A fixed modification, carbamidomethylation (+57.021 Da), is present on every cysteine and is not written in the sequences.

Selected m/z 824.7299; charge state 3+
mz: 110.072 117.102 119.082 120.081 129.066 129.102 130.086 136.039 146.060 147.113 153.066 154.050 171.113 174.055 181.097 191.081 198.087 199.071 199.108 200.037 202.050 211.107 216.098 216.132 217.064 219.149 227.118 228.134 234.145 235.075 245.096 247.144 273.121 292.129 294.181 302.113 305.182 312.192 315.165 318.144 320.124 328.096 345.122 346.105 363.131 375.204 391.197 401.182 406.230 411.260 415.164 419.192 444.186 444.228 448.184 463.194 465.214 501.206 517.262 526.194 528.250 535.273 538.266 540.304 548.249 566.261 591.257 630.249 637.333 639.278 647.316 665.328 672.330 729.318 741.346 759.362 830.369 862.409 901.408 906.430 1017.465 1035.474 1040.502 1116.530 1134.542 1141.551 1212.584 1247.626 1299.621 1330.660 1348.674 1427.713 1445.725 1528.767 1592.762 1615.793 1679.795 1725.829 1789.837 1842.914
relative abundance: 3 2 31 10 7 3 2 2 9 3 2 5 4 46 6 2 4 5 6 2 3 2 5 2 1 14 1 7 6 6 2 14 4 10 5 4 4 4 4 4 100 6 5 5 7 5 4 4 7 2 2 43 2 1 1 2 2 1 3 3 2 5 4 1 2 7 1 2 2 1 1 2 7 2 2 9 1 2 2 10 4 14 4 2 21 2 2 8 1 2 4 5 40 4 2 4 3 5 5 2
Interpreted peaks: 147.113 is y1 +K, 234.145 is y2 +S, 305.182 is y3 +A, 406.230 is y4 +T, 535.273 is y5 +E, 672.330 is y6 +H, 759.362 is y7 +S, 906.430 is y8 +F, 1035.474 is y9 +E, 1134.542 is y10 +V, 1247.626 is y11 +I, 1348.674 is y12 +T, 1445.725 is y13 +P, 1592.762 is y14 +M[Oxidation], 1679.795 is y15 +S, 320.124 is b2 +TW[Dioxidation], 419.192 is b3 +V, 566.261 is b4 +F, 665.328 is b5 +V, 129.102 is y1-H2O, 130.086 is y1-NH3, 216.132 is y2-H2O, 517.262 is y5-H2O, 741.346 is y7-H2O, 1017.465 is y9-H2O, 1116.530 is y10-H2O, 1330.660 is y12-H2O, 1427.713 is y13-H2O, 1528.767 is y14-CH4SO, 1615.793 is y15-CH4SO, 1789.837 is y16-H2O, 1842.914 is y17-CH4SO, 302.113 is b2-H2O, 401.182 is b3-H2O, 548.249 is b4-H2O, 647.316 is b5-H2O, 862.409 is b7-H2O, 292.129 is a2, 391.197 is a3, 538.266 is a4, 637.333 is a5, 171.113 is int PT-CO, 181.097 is int PT-H2O, 198.087 is int QS-H2O, 199.108 is int PT, 216.098 is int QS, 217.064 is int SM[Oxidation]-H2O, 219.149 is int VF-CO, 228.134 is int VQ, 235.075 is int SM[Oxidation], 245.096 is int M[Oxidation]P, 247.144 is int VF, 294.181 is int PTI-H2O, 312.192 is int PTI, 315.165 is int VQS, 318.144 is int W[Dioxidation]V, 345.122 is int QSM[Oxidation]-H2O, 363.131 is int QSM[Oxidation], 375.204 is int FVQ, 411.260 is int PTIV, 465.214 is int W[Dioxidation]VF, 501.206 is int EFSH, 540.304 is int PTIVE, 110.072 is immonium H, 120.081 is immonium F
Best candidate: TW[Dioxidation]VFVQSM[Oxidation]PTIVEFSHETASK
Confidence: 0.90
Modifications: dioxidation on W2 and oxidation on M8; Calculated monoisotopic mass: 2471.1679 Da; Error: -0.0 ppm; Matched intensity: 74%; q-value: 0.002; Order taken from the database: T1-W2

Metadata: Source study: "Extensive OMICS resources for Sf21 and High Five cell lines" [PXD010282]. The study covers Spodoptera frugiperda and Trichoplusia ni. Recorded for this sample: strain: Sf21; material: cells; extract: tryptic peptides, high pH reversed-phase prefractionated; method: MaxQuant Andromeda peak list, HCD FTMS. Digestion protease: trypsin. Peaks come from MaxQuant's processed lists, in which most multiply charged fragments are given as 1+.